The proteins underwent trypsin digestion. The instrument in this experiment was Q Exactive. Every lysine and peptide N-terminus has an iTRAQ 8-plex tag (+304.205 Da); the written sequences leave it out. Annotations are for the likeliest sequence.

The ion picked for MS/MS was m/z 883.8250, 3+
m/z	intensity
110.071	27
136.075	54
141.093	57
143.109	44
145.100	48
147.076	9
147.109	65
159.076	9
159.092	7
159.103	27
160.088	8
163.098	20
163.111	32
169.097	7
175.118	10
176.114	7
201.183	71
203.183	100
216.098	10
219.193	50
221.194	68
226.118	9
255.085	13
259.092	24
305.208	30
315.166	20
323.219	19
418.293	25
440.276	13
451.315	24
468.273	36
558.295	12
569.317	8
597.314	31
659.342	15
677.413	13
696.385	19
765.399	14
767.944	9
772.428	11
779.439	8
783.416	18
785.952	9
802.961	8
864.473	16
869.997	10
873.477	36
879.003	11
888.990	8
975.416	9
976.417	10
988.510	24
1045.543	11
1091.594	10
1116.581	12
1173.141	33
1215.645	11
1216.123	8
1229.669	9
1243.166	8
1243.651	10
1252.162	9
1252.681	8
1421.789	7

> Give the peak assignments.
y1 (147.076), y3 (315.166), y5 (558.295), y6 (659.342), y7 (772.428), y8 (873.477), y9 (988.510), y12 2+ (802.961), y17 2+ (1091.594), b1 (468.273), b2 (597.314), b3 (696.385), b4 (783.416), b6 (1045.543), b7 (1116.581), b8 (1229.669), b10 2+ (888.990), b4-H2O (765.399), b5-H2O (864.473), a1 (440.276), a2 (569.317), immonium Y (136.075), cleaved tag (305.208)

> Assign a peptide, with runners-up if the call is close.
YEVSVYALKDTLTSRPAQ
Confidence: 0.99

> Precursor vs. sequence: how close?
Since the calculated m/z is 883.8284, the error works out to -3.9 ppm.